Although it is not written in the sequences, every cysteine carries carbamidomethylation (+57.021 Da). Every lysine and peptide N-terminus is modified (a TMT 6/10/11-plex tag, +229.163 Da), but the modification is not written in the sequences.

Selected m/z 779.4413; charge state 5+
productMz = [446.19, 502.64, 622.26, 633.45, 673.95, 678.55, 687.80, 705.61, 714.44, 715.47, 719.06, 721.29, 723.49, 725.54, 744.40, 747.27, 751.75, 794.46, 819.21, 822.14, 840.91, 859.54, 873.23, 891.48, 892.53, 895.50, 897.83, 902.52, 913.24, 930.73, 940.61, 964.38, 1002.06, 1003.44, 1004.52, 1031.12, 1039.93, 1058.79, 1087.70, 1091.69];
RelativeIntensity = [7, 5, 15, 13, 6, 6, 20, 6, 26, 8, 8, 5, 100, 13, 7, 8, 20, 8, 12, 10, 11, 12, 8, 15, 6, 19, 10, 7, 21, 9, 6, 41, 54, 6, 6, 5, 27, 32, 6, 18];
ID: no confident match

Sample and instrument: Material from Saccharomyces cerevisiae was analysed. The fragment scans are low resolution (about ±0.5 m/z).